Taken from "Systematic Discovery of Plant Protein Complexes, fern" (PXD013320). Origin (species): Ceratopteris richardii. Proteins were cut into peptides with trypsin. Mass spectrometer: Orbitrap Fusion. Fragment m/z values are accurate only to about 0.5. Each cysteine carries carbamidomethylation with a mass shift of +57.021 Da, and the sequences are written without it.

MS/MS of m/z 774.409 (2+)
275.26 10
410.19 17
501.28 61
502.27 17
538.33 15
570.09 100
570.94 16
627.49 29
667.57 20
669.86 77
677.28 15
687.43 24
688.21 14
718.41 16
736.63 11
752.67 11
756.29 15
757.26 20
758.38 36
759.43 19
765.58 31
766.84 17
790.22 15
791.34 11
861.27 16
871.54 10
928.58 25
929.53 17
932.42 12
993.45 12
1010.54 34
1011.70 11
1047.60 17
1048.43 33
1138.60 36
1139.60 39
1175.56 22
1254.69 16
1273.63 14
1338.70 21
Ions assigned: y2 = 275.26, y4 = 501.28, y6 = 687.43, y7 = 758.38, y8 = 871.54, y9 = 928.58, y11 = 1138.60, y11++ = 570.09, y12++ = 627.49, b3 = 410.19, b6 = 677.28, b7 = 790.22, b8 = 861.27, b9 = 932.42, b10 = 1047.60, b12 = 1273.63, precursor-H2O++ = 765.58, y4 M+1 = 502.27, y7 M+1 = 759.43, y9 M+1 = 929.53
Likeliest peptide: FFDPLGLAADPEKK (99%)
Modified residues: none; Elemental formula: C73H110N16O21; Calculated mass: 1546.8031 Da; Precursor neutral mass: 1546.803 Da